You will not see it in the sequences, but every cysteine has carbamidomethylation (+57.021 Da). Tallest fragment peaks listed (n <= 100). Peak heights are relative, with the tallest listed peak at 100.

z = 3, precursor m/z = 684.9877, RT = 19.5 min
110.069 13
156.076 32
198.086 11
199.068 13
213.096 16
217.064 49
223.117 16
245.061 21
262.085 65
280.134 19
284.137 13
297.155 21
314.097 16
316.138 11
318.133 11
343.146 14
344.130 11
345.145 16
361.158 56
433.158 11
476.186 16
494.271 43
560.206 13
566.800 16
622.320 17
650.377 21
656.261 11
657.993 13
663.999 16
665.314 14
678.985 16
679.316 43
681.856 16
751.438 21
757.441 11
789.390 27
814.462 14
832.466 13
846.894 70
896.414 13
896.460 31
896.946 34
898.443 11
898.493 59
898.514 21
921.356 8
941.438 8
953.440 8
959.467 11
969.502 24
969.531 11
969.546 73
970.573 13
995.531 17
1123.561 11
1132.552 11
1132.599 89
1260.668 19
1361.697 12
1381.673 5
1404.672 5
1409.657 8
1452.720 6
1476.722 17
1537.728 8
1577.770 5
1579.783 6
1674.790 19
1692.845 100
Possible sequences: {"M(ox)NVDTDTQYAFTRPIAGH": "99%"}
Mods: oxidation on M1
Formula: C88H133N25O30S
Monoisotopic mass: 2051.9371 Da
Mass error: +2.0 ppm
Matched intensity: 54%
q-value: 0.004
Assignments: 1132.60 y10 | 846.89 y15 2+ | 262.09 b2 | 898.49 y8 | 361.16 b3 | 679.32 p-NH3 3+ | 494.27 y5 | 156.08 y1 | 789.39 y14 2+ | 245.06 b2-NH3 | 297.16 b3-CH4SO | 650.38 y6 | 1260.67 y11 | 1674.79 y15-H2O | 1476.72 y13 | 622.32 y11-NH3 2+ | 476.19 b4 | 213.10 y2 | 566.80 y10 2+ | 678.99 p-H2O 3+ | 343.15 b3-H2O | 110.07 imm H | 284.14 y3 | 560.21 b5-NH3 | 1361.70 y12 | 433.16 int DTDT | 969.53 y9 | 198.09 b2-CH4SO | 344.13 b3-NH3 | 921.36 b8 | 953.44 y17 2+ | 1577.77 y14

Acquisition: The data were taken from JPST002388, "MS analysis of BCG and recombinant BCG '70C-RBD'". The protease used was trypsin. Acquisition instrument: TripleTOF 5600.